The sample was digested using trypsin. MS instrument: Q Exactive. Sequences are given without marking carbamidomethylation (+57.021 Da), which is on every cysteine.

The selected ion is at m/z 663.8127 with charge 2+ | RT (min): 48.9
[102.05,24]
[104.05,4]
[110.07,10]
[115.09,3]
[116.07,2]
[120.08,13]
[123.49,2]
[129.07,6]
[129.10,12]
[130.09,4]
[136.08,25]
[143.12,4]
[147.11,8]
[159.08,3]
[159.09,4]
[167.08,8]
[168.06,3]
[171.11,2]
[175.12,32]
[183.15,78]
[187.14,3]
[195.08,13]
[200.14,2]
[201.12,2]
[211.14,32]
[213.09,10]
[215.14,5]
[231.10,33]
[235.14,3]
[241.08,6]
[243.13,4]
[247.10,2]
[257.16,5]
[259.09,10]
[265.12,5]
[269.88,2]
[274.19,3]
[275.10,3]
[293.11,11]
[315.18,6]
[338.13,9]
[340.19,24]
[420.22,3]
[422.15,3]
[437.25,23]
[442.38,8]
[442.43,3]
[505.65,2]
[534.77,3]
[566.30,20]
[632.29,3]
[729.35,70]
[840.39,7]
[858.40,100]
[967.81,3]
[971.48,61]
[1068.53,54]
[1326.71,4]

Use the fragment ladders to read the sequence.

Converting the precursor at m/z 663.8127 (2+) to neutral mass gives 1325.611 Da.

The y series is read from the C-terminus and starts from water plus a proton (19.018):
y1 175.12: +156.10 = R
y2 274.19: +99.07 = V
y3 437.25: +163.06 = Y
y4 566.30: +129.05 = E
y5 729.35: +163.05 = Y
y6 858.40: +129.05 = E
y7 971.48: +113.08 = L/I
y8 1068.53: +97.05 = P
Last y ion to MH+: 258.09 = perhaps E + E

These steps get as far as <gap 258.09>PLEYEYVR, leaving the gaps open. L = Leu or Ile.

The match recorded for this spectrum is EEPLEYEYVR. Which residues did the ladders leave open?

258.09: EE, 258.085 by calculation
Whole peptide: calculated 1325.614 Da, measured 1325.611.

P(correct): 0.99
Peak assignments: 102.05 = a1, 136.08 = imm(Y), 175.12 = y1, 183.15 = int. PL-CO, 211.14 = int. PL, 215.14 = int. LE-CO, 231.10 = a2, 241.08 = b2-H2O, 243.13 = int. LE, 257.16 = y2-NH3, 259.09 = b2, 265.12 = int. EY-CO, 274.19 = y2, 275.10 = int. EY-H2O, 293.11 = int. EY, 338.13 = b3-H2O, 340.19 = int. EPL, 420.22 = y3-NH3, 422.15 = int. EYE, 437.25 = y3, 534.77 = y8^2+, 566.30 = y4, 632.29 = int. PLEYE, 729.35 = y5, 840.39 = y6-H2O, 858.40 = y6, 971.48 = y7, 1068.53 = y8